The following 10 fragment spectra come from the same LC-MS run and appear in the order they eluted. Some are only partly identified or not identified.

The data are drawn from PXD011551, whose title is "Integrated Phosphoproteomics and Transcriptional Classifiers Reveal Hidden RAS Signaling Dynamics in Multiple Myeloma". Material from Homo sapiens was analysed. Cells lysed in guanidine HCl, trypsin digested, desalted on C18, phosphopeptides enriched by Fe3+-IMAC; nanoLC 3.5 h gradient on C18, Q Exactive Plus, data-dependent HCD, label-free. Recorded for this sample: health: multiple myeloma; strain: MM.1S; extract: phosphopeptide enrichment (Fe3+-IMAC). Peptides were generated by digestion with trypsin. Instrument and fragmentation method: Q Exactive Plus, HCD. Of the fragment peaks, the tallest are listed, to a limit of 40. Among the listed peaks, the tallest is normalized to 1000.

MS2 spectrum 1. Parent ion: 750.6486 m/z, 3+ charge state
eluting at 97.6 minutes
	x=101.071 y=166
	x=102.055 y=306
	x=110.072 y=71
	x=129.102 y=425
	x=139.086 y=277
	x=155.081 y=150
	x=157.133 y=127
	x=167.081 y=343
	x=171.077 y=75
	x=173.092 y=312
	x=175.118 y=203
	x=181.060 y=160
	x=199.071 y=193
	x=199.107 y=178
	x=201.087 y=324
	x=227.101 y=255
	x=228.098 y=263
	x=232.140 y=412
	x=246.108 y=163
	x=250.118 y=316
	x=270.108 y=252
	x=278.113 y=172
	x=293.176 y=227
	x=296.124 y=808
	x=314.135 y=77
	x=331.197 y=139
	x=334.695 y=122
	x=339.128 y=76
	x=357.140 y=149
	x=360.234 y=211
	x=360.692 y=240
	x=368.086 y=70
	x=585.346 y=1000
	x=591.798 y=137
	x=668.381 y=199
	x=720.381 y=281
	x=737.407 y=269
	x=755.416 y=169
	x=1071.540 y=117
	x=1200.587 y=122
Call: AES[Phospho]PESSAIESTQST[Phospho]PQKGR
Chance of being right: 90%
Could also be: nothing close
Molecular formula: C84H142N26O42P2 | Error: -0.5 ppm | Matched intensity: 57%
Labelled peaks: y1 = 175.118; y2 = 232.140; y3 = 360.234; y5 = 585.346; y5^2+ = 293.176; b2 = 201.087; b3 = 368.086; y6-H3PO4 = 668.381; y6-H3PO4^2+ = 334.695; y7-H3PO4 = 755.416; y11-H3PO4 = 1200.587; b3-H3PO4 = 270.108; a2 = 173.092; internal-SSA-H2O = 228.098; internal-SSA = 246.108; internal-PES-H2O = 296.124; internal-PES = 314.135; immonium Q = 101.071; immonium E = 102.055

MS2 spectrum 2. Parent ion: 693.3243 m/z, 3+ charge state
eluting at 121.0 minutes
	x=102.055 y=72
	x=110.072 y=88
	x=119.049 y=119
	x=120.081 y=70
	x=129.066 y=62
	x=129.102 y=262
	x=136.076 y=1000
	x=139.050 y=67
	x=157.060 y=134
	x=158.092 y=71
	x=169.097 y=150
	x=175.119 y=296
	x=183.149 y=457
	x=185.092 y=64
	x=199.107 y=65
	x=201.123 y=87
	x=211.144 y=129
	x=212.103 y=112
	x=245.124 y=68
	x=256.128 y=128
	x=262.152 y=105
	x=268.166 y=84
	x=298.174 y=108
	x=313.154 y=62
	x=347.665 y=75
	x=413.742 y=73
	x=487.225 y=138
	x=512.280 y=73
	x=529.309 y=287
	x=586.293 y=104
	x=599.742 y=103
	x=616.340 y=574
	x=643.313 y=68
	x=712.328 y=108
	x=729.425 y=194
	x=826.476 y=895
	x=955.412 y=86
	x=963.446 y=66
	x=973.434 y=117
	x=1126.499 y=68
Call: SRSS[Phospho]SVGSSSSYPISPAVSR
Chance of being right: 25%
Could also be: SRSSS[Phospho]VGSSSSYPISPAVSR - 20%; S[Phospho]RSSSVGSSSSYPISPAVSR - 20%; SRS[Phospho]SSVGSSSSYPISPAVSR - 20%
Labelled peaks, taking the likeliest candidate: y1 = 175.119; y2 = 262.152; y5 = 529.309; y6 = 616.340; y7 = 729.425; y8 = 826.476; y8^2+ = 413.742; y1-NH3 = 158.092; y2-NH3 = 245.124; y5-NH3 = 512.280; b5-H3PO4 = 487.225; b6-H3PO4 = 586.293; b7-H3PO4 = 643.313; internal-PA = 169.097; internal-PI-CO = 183.149; internal-SP = 185.092; internal-IS = 201.123; internal-PI = 211.144; internal-SPA = 256.128; internal-PAV = 268.166; internal-PIS = 298.174; immonium Y = 136.076

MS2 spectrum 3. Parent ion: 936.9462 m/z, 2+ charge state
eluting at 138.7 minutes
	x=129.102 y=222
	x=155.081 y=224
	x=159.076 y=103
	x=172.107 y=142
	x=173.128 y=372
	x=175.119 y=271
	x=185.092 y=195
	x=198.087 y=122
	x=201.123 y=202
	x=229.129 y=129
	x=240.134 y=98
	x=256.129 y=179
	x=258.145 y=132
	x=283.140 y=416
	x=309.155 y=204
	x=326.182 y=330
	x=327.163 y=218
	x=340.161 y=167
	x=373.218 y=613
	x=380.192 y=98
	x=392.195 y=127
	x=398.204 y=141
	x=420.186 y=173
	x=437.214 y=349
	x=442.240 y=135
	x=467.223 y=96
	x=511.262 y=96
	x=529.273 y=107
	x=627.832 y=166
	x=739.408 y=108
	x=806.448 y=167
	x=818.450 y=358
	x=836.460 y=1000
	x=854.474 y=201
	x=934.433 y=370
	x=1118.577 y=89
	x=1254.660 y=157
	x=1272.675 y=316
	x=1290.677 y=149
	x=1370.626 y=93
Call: SLGSASPGPGQPPLSS[Phospho]PTR
Chance of being right: 95%
Could also be: nothing close
Molecular formula: C76H126N23O30P | Error: -0.0 ppm | Matched intensity: 68%
Labelled peaks: y1 = 175.119; y3 = 373.218; y8 = 934.433; b2 = 201.123; b3 = 258.145; y4-H3PO4 = 442.240; y5-H3PO4 = 529.273; y7-H3PO4 = 739.408; y8-H3PO4 = 836.460; y13-H3PO4 = 1272.675; b3-H2O = 240.134; b4-H2O = 327.163; b5-H2O = 398.204; a2 = 173.128; internal-PG = 155.081; internal-SA = 159.076; internal-SP = 185.092; internal-ASP = 256.129; internal-PGQ = 283.140; internal-PGPG = 309.155; internal-GPGQ = 340.161; internal-PGQP = 380.192; internal-PGPGQ = 437.214

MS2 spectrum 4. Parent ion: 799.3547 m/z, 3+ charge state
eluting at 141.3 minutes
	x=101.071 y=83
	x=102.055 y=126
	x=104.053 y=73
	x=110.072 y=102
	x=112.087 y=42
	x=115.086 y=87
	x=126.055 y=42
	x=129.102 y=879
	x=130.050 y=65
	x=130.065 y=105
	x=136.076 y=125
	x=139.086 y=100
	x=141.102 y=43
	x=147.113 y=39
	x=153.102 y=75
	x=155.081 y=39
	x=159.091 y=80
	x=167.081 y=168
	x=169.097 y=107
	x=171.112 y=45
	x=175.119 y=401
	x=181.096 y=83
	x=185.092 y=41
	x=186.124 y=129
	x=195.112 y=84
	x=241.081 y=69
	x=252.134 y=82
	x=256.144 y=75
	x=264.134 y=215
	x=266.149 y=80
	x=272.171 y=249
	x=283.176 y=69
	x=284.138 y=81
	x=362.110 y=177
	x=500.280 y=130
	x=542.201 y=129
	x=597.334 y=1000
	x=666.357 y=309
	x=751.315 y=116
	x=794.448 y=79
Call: GKPPS[Phospho]PTPWSGSNMKS[Phospho]PPVER
Chance of being right: 40%
Could also be: GKPPSPT[Phospho]PWSGSNMKS[Phospho]PPVER - 20%; GKPPSPTPWS[Phospho]GSNMKS[Phospho]PPVER - 15%; GKPPSPTPWSGS[Phospho]NMKS[Phospho]PPVER - 15%
Labelled peaks, taking the likeliest candidate: y1 = 175.119; y4 = 500.280; y5 = 597.334; b2 = 186.124; b3 = 283.176; y6-H3PO4 = 666.357; y7-H3PO4 = 794.448; b2-NH3 = 169.097; b3-NH3 = 266.149; internal-PP = 195.112; internal-PW-CO = 256.144; internal-PW = 284.138; internal-PPS[Phospho] = 362.110; immonium E = 102.055; immonium M = 104.053; immonium R-NH3 = 112.087; immonium W = 159.091

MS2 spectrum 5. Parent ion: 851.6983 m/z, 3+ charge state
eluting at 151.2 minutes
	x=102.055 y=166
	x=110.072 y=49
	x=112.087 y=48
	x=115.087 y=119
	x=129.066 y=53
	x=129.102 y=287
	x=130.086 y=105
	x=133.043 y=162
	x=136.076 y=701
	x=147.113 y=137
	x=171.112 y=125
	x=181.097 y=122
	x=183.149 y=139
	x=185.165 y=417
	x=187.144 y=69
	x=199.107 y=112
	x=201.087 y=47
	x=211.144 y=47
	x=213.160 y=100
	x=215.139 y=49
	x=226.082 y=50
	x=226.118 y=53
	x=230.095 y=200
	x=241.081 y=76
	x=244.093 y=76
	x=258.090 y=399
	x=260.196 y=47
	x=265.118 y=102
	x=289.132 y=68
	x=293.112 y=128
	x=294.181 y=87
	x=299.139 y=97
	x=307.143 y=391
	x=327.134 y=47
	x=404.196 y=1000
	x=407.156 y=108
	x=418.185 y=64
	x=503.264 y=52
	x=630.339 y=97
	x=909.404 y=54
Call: VLC[Carbamidomethyl]TRPSGNS[Phospho]AEEYYENVPC[Carbamidomethyl]K
Chance of being right: 45%
Could also be: VLC[Carbamidomethyl]TRPS[Phospho]GNSAEEYYENVPC[Carbamidomethyl]K - 30%; VLC[Carbamidomethyl]TRPSGNSAEEY[Phospho]YENVPC[Carbamidomethyl]K - 10%
Labelled peaks, taking the likeliest candidate: y1 = 147.113; y2 = 307.143; y3 = 404.196; y4 = 503.264; y7 = 909.404; b2 = 213.160; b5 = 630.339; y1-H2O = 129.102; y1-NH3 = 130.086; y2-H2O = 289.132; a2 = 185.165; internal-AE = 201.087; internal-EN-H2O = 226.082; internal-PC[Carbamidomethyl]-CO = 230.095; internal-EN = 244.093; internal-PC[Carbamidomethyl] = 258.090; internal-EY-CO = 265.118; internal-EY = 293.112; internal-YY-CO = 299.139; internal-YY = 327.134; internal-YEN = 407.156; internal-C[Carbamidomethyl]TR = 418.185; immonium E = 102.055; immonium R-NH3 = 112.087; immonium C(cam) = 133.043; immonium Y = 136.076

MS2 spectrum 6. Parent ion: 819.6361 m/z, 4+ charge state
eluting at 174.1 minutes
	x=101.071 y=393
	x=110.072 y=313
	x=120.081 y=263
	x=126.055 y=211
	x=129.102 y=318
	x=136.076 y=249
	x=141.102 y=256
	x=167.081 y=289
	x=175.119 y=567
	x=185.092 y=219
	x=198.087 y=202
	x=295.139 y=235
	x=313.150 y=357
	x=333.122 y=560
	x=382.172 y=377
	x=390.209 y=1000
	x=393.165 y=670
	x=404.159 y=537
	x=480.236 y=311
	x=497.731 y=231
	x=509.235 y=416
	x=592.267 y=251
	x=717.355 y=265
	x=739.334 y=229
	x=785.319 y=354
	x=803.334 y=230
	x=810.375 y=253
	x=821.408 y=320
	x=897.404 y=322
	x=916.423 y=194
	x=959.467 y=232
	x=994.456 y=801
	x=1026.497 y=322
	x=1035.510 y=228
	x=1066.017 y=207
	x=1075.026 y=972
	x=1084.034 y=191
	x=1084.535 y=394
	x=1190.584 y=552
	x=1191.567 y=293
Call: M[Oxidation]GQAPSQSLLPPAQDQPRS[Phospho]PVPSAFSDQSR
Chance of being right: 90%
Could also be: nothing close
Molecular formula: C135H216N41O50PS | Error: +2.3 ppm | Matched intensity: 65%
Labelled peaks: y1 = 175.119; y3 = 390.209; y5 = 592.267; y6 = 739.334; y7 = 810.375; y8 = 897.404; y9 = 994.456; y9^2+ = 497.731; y11 = 1190.584; b3 = 333.122; b4 = 404.159; b8 = 803.334; b9 = 916.423; y19-H3PO4^2+ = 1026.497; y20-H3PO4^2+ = 1075.026; b8-H2O = 785.319; internal-PS-H2O = 167.081; internal-PS = 185.092; internal-PSQ-H2O = 295.139; internal-PSQ = 313.150; internal-PPAQD = 509.235; immonium Q = 101.071; immonium F = 120.081

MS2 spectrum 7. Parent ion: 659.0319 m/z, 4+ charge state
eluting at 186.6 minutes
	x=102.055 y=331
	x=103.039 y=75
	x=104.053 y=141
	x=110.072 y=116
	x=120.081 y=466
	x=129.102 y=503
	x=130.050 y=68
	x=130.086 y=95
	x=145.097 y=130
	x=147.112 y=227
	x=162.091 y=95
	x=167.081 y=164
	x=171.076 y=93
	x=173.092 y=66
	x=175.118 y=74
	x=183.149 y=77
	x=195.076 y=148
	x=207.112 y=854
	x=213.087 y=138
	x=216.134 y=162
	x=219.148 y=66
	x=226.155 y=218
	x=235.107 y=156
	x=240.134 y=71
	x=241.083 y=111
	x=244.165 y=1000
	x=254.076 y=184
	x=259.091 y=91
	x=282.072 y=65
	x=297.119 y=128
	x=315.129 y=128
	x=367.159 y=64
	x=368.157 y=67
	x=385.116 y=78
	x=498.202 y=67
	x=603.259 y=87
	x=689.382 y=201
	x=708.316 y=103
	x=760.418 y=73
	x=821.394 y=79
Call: SFSKEELMS[Phospho]S[Phospho]DLEETAGSTSIPK
Chance of being right: 40%
Could also be: SFSKEELMS[Phospho]SDLEET[Phospho]AGSTSIPK - 25%; SFSKEELMSS[Phospho]DLEET[Phospho]AGSTSIPK - 20%
Labelled peaks, taking the likeliest candidate: y1 = 147.112; y2 = 244.165; y7 = 689.382; y8 = 760.418; b2 = 235.107; b6 = 708.316; b7 = 821.394; y1-H2O = 129.102; y1-NH3 = 130.086; y2-H2O = 226.155; a2 = 207.112; internal-TA-CO = 145.097; internal-TA = 173.092; internal-SK = 216.134; internal-EE-H2O = 241.083; internal-EE = 259.091; immonium E = 102.055; immonium M = 104.053; immonium F = 120.081

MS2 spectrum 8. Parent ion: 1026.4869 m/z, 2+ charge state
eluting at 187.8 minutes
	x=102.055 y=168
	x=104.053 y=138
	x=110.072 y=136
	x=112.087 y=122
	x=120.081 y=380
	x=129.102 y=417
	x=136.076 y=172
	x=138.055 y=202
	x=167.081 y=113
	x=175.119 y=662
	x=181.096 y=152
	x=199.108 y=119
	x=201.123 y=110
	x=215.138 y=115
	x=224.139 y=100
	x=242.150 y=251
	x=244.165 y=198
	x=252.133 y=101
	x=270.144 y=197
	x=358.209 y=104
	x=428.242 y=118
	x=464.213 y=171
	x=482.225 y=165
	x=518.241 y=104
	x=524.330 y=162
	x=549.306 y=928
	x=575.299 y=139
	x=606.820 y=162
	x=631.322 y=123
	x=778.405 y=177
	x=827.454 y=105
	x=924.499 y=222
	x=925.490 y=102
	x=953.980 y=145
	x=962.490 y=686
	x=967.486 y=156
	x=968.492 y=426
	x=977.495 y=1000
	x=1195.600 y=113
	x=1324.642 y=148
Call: S[Phospho]SLETLEDIEENAPLRR
Chance of being right: 45%
Could also be: SS[Phospho]LETLEDIEENAPLRR - 40%
Labelled peaks, taking the likeliest candidate: y1 = 175.119; y9^2+ = 549.306; y10^2+ = 606.820; y13^2+ = 778.405; y4-NH3 = 524.330; y8-NH3 = 967.486; y10-NH3 = 1195.600; y11-NH3 = 1324.642; b3-H3PO4 = 270.144; p-H3PO4^2+ = 977.495; immonium E = 102.055; immonium R-NH3 = 112.087

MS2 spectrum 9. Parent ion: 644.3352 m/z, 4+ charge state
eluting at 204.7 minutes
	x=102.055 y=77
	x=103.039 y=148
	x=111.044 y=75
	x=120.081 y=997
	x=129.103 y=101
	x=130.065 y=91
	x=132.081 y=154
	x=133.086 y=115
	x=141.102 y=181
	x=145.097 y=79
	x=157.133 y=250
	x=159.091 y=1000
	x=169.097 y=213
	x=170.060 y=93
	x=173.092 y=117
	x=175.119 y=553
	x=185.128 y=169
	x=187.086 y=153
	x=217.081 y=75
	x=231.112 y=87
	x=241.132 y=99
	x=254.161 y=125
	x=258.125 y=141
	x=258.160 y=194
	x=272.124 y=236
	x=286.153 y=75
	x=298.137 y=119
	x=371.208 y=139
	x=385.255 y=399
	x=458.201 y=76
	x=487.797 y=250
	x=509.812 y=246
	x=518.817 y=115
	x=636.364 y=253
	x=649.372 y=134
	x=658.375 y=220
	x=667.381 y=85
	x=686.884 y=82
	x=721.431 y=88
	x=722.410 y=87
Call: LAWVGDVFTATPAEPRPLTS[Phospho]PLR
Chance of being right: 55%
Could also be: LAWVGDVFTAT[Phospho]PAEPRPLTSPLR - 20%; LAWVGDVFTATPAEPRPLT[Phospho]SPLR - 10%
Labelled peaks, taking the likeliest candidate: y1 = 175.119; y3 = 385.255; b2 = 185.128; b3 = 371.208; y9-H3PO4^2+ = 509.812; y12-H3PO4^2+ = 658.375; a2 = 157.133; internal-PA-CO = 141.102; internal-TA-CO = 145.097; internal-PA = 169.097; internal-TA = 173.092; internal-PR = 254.161; internal-AW = 258.125; internal-WV-CO = 258.160; internal-VGD = 272.124; internal-WV = 286.153; internal-WVGD = 458.201; immonium E = 102.055; immonium F = 120.081; immonium W = 159.091

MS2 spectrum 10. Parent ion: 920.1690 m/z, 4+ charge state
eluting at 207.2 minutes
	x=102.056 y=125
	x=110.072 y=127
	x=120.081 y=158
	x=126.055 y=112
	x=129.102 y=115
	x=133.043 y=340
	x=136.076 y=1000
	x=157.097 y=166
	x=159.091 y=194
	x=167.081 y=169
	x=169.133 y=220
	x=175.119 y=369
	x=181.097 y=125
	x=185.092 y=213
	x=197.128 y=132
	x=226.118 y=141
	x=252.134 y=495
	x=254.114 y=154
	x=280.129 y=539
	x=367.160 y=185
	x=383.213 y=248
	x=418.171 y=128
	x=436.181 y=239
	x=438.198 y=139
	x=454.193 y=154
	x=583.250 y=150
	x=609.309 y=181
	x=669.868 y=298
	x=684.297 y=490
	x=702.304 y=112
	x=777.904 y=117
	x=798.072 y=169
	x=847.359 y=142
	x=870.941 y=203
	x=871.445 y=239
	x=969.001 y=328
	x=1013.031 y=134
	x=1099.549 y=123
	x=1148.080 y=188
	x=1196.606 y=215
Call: [Acetyl]-AS[Phospho]PSSFTYYC[Carbamidomethyl]PPSSSPVWSEPLYSLRPEHAR
Chance of being right: 75%
Could also be: [Acetyl]-ASPS[Phospho]SFTYYC[Carbamidomethyl]PPSSSPVWSEPLYSLRPEHAR - 5%
Labelled peaks, taking the likeliest candidate: y1 = 175.119; y3 = 383.213; y5 = 609.309; y11^2+ = 669.868; y13^2+ = 777.904; y14^2+ = 870.941; y16^2+ = 969.001; y19^2+ = 1099.549; y20^2+ = 1148.080; y21^2+ = 1196.606; y21^3+ = 798.072; b3-H3PO4 = 280.129; b4-H3PO4 = 367.160; b5-H3PO4 = 454.193; b7-H3PO4 = 702.304; internal-PS-CO = 157.097; internal-PS-H2O = 167.081; internal-PV-CO = 169.133; internal-PS = 185.092; internal-PV = 197.128; immonium E = 102.056; immonium H = 110.072; immonium F = 120.081; immonium C(cam) = 133.043; immonium Y = 136.076; immonium W = 159.091; y14^2+ M+1 = 871.445